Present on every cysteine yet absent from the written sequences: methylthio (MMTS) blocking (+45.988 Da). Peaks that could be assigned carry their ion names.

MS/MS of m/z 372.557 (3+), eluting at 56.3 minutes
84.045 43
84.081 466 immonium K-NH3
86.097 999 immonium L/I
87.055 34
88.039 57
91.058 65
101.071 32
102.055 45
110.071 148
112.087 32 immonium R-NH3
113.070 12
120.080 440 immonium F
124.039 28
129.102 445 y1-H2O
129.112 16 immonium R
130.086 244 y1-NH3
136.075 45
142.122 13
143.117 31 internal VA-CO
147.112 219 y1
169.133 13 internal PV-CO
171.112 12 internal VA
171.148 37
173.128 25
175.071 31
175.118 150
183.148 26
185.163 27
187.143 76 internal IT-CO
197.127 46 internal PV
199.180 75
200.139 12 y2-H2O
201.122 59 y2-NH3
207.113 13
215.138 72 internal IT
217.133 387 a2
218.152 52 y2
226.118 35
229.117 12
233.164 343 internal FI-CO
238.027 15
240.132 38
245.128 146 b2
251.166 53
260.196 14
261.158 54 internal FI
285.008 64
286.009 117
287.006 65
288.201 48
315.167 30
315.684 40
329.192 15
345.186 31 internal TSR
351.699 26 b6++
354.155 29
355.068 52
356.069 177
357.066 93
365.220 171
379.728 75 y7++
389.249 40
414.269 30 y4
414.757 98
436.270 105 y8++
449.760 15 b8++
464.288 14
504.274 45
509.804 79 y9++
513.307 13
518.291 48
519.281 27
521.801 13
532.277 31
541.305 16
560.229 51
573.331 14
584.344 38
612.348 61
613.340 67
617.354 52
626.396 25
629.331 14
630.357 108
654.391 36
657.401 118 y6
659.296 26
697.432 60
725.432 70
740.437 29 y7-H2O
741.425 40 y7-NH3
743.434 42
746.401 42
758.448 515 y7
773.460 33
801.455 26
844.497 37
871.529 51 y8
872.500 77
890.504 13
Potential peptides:
1) PFITSRPVAK (prob. 0.99)
Mods: none | Theoretical neutral mass: 1114.6499 Da | Share of listed intensity explained: 62% | Bonds covered: 7 of 9 | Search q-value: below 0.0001 | Organism: Saccharomyces cerevisiae

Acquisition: Sample species: Saccharomyces cerevisiae. Recorded for this sample: material: whole cell lysate, affinity pulldown eluate; medium: YPD; time: mid-exponential phase. Digestion: trypsin. What were the spectra measured on? Q Exactive.